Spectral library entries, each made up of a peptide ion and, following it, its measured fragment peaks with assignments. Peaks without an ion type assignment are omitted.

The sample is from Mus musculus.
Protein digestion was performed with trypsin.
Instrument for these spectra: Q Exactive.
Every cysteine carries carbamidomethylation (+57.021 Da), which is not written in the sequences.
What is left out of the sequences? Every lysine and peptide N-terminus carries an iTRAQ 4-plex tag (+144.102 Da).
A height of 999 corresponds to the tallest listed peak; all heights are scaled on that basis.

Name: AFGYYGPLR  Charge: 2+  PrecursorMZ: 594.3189
- 972.494=999 = y8
- 955.469=41 = y8-NH3
- 825.426=608 = y7
- 803.385=287 = b6
- 768.400=153 = y6
- 746.363=95 = b5
- 718.367=124 = a5
- 605.341=271 = y5
- 588.315=160 = y5-NH3
- 583.301=336 = b4
- 555.305=318 = a4
- 442.277=230 = y4
- 425.251=384 = y4-NH3
- 420.236=344 = b3
- 385.255=76 = y3
- 368.229=325 = y3-NH3
- 368.159=46 = FGY internal
- 363.215=72 = b2
- 335.220=53 = a2
- 271.177=48 = y2-NH3
- 268.166=57 = GPL internal
- 216.146=357 = b1
- 211.144=86 = PL internal
- 188.151=264 = a1
- 183.149=111 = PL-CO internal
- 175.119=642 = y1
- 158.092=122 = y1-NH3
- 155.082=80 = GP internal
- 145.108=579 = cleaved tag
- 136.076=437 = Imm-Y
- 127.087=39 = GP-CO internal
- 120.081=209 = Imm-F
ID confidence: 99%

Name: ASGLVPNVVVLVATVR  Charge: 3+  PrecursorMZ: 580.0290
- 1069.677=46 = y10
- 981.585=29 = b9
- 955.628=64 = y9
- 882.516=151 = b8
- 856.561=323 = y8
- 783.448=366 = b7
- 757.493=615 = y7
- 755.453=23 = a7
- 658.424=431 = y6
- 572.352=999 = b5
- 545.340=319 = y5
- 544.357=58 = a5
- 473.284=607 = b4
- 446.271=179 = y4
- 445.290=143 = a4
- 429.245=45 = y4-NH3
- 410.239=27 = VPNV internal
- 375.234=57 = y3
- 367.234=24 = GLVP internal
- 360.199=133 = b3
- 312.227=34 = VVL internal
- 311.171=168 = VPN internal
- 303.178=47 = b2
- 274.187=36 = y2
- 272.160=25 = VAT internal
- 257.161=42 = y2-NH3
- 254.150=26 = VAT-H2O internal
- 213.159=58 = LV internal
- 212.103=358 = PN internal
- 201.123=44 = TV internal
- 199.144=56 = VV internal
- 185.165=68 = LV-CO internal
- 184.108=34 = PN-CO internal
- 175.119=198 = y1
- 171.149=49 = VV-CO internal
- 158.092=43 = y1-NH3
- 145.108=154 = cleaved tag
ID confidence: 99%

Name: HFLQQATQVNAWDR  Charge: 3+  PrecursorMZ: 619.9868
- 1060.518=167 = y9
- 989.480=423 = y8
- 952.514=103 = b7-H2O
- 888.433=348 = y7
- 871.406=234 = y7-NH3
- 869.480=92 = b6
- 798.438=235 = b5
- 760.373=640 = y6
- 670.380=680 = b4
- 661.306=765 = y5
- 644.279=173 = y5-NH3
- 642.385=93 = a4
- 547.262=277 = y4
- 542.321=640 = b3
- 514.326=99 = a3
- 477.259=73 = b7-H2O++ 13C
- 476.759=73 = b7-H2O++
- 476.224=165 = y3
- 459.198=101 = y3-NH3
- 435.241=93 = b6++
- 429.237=548 = b2
- 399.723=281 = b5++
- 391.210=156 = b5-NH3++
- 335.693=474 = b4++
- 290.146=171 = y2
- 285.156=65 = VNA internal
- 282.168=269 = b1
- 273.119=126 = y2-NH3
- 271.664=73 = b3++
- 230.113=173 = TQ internal
- 212.103=69 = TQ-H2O internal
- 175.119=999 = y1
- 159.092=368 = Imm-W
- 158.092=177 = y1-NH3
- 145.108=358 = cleaved tag
- 120.081=255 = Imm-F
- 110.071=572 = Imm-H
- 101.071=382 = Imm-Q
ID confidence: 99%

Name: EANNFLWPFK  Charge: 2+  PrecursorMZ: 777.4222
- 1019.501=24 = b7
- 833.428=208 = b6
- 816.403=63 = b6-NH3
- 805.435=39 = a6
- 768.906=17 = parent-NH3++
- 721.416=201 = y4
- 720.344=474 = b5
- 704.386=47 = y4-NH3
- 703.318=75 = b5-NH3
- 702.329=34 = b5-H2O
- 692.348=214 = a5
- 573.275=454 = b4
- 556.249=56 = b4-NH3
- 555.266=19 = b4-H2O
- 545.282=78 = a4
- 535.336=999 = y3
- 517.325=24 = y3-H2O
- 459.232=170 = b3
- 447.198=17 = ANNF internal
- 438.283=247 = y2
- 431.236=35 = a3
- 376.161=47 = NNF internal
- 375.201=20 = NFL internal
- 345.189=71 = b2
- 317.194=18 = a2
- 300.130=30 = ANN internal
- 291.215=593 = y1
- 274.152=185 = b1
- 262.118=23 = NF internal
- 246.156=122 = a1
- 245.129=23 = PF internal
- 229.093=24 = NN internal
- 217.133=43 = PF-CO internal
- 159.092=170 = Imm-W
- 145.108=186 = cleaved tag
- 120.081=113 = Imm-F
ID confidence: 99%

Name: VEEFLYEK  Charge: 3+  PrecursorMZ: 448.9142
- 762.413=28 = b5
- 649.332=371 = b4
- 583.321=310 = y3
- 502.263=709 = b3
- 474.269=85 = a3
- 420.257=358 = y2
- 402.247=296 = y2-H2O
- 373.220=156 = b2
- 345.225=48 = a2
- 291.215=999 = y1
- 244.177=105 = b1
- 216.183=39 = a1
- 201.626=30 = y2-H2O++
- 145.109=273 = cleaved tag
- 136.076=758 = Imm-Y
- 120.081=454 = Imm-F
- 102.055=58 = Imm-E
ID confidence: 99%